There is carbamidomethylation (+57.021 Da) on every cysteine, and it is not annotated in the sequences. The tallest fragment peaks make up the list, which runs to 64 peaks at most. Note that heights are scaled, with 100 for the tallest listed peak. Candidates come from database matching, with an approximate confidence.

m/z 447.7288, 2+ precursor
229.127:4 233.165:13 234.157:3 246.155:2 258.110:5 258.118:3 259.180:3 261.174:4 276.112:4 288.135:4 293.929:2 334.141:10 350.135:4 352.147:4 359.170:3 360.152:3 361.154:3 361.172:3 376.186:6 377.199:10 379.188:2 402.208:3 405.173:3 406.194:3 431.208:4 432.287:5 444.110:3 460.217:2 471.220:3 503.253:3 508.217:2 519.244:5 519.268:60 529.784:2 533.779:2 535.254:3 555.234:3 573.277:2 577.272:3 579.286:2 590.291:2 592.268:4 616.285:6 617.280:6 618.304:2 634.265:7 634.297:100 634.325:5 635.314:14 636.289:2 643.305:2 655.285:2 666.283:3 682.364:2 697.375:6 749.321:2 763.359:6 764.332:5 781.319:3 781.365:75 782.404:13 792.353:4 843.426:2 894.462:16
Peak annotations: 229.127 = y2-NH3; 233.165 = a2; 246.155 = y2; 258.110 = internal DAA; 334.141 = internal FDA; 376.186 = b3; 377.199 = y3; 405.173 = internal FDAA; 431.208 = y4-NH3; 519.268 = y5; 616.285 = y6-H2O; 634.297 = y6; 763.359 = y7-H2O; 764.332 = y7-NH3; 781.365 = y7
Rank 1: LFDAAMAR (prob. 99%)
Modifications: none
Molecular formula: C39H63N11O11S
Backbone bonds with an ion: 5 of 7
Protein match: HTH tetR-type domain-containing protein (CCNA_00529, A0A0H3C4W5)
Residues: 78-85
Measured neutral mass: 893.443 Da
Residues whose order the peaks leave open: A7-R8

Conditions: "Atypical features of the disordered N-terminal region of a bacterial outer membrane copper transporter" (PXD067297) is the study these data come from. Organism of origin: Caulobacter vibrioides NA1000. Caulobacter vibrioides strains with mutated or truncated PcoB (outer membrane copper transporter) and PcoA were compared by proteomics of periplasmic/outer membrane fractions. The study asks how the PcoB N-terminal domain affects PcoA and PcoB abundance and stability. Recorded for this sample: strain: NA1000; medium: PYE. Cleavage enzyme: trypsin. Instrument for these spectra: timsTOF Pro.